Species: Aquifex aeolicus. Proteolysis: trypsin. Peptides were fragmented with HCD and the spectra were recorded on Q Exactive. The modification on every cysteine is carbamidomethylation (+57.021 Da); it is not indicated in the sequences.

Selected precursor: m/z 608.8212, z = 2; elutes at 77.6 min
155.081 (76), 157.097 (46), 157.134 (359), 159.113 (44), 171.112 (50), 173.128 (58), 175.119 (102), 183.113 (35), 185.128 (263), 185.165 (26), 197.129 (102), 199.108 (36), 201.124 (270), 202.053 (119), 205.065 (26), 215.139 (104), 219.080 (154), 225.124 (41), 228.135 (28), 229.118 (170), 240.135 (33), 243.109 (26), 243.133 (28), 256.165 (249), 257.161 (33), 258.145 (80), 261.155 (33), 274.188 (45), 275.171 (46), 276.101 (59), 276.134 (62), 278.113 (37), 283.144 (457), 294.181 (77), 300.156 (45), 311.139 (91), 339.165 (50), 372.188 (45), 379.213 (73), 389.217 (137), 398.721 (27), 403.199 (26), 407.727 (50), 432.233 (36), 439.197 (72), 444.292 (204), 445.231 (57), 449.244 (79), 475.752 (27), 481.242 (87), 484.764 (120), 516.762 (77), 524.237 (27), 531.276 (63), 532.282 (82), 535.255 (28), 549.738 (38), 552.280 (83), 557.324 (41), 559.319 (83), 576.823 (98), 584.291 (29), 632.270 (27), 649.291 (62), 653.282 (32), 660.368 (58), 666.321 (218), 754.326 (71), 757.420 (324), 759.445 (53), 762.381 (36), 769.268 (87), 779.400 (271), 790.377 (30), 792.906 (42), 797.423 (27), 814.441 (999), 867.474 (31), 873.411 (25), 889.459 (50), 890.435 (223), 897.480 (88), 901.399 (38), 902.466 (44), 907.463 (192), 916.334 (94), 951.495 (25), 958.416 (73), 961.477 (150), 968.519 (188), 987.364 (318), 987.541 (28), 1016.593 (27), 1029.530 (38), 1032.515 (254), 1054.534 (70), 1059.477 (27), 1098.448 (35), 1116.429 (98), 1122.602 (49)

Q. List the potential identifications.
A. AIAM(ox)GPTDGLVR - 99%

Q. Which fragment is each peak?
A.
| m/z | ion |
|---|---|
| 814.441 | y(8) |
| 157.134 | a(2) |
| 757.420 | y(7) |
| 185.128 | b(2) |
| 1032.515 | y(10) |
| 256.165 | b(3) |
| 444.292 | y(4) |
| 968.519 | y(10)-CH4SO |
| 961.477 | y(9) |
| 484.764 | y(10)-CH4SO^2 |
| 175.119 | y(1) |
| 576.823 | precursor-CH4SO^2 |
| 897.480 | y(9)-CH4SO |
| 481.242 | y(9)^2 |
| 559.319 | y(5) |
| 449.244 | y(9)-CH4SO^2 |
| 516.762 | y(10)^2 |
| 379.213 | y(7)^2 |
| 276.101 | int. AM(ox)G |
| 660.368 | y(6) |
| 407.727 | y(8)^2 |
| 274.188 | y(2) |
| 257.161 | y(2)-NH3 |
| 398.721 | y(8)-H2O^2 |
| 403.199 | b(4) |
Looks chimeric with: YFQLNYNQK, charge 2, m/z 609.30; its peaks: y(2) 275.171, b(2) 311.139, y(3) 389.217, b(3) 439.197, b(4) 552.280, b(5) 666.321, y(6) 779.400, y(7) 907.463, y(8) 1054.534